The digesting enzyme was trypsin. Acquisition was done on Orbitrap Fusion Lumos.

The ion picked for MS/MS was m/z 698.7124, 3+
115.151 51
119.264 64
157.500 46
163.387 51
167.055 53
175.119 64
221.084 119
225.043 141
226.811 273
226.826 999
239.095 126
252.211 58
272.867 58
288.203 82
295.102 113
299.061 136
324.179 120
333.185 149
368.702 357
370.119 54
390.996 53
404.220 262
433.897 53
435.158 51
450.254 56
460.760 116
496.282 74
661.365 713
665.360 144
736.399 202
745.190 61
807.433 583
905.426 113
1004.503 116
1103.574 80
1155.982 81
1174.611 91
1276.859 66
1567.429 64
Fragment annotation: 175.119 (y_1+); 288.203 (y_2+); 661.365 (y_5+); 665.360 (b_3+); 736.399 (b_4+); 807.433 (b_5+); 905.426 (y_7+); 1004.503 (y_8+); 1103.574 (y_9+); 1174.611 (y_10+)
ID: [TMTpro]-MTQAAIAVVEDPFEIR, secure, 99%
Modified residues: a TMTpro tag on the N-terminus
Elemental formula: C87[13C]7H153N21[15N]2O28S
Monoisotopic mass: 2093.1152 Da
Intensity explained: 36%
Neutral mass: 2093.115 Da
Order taken from the database: M1-Q3, E10-D11, P12-E14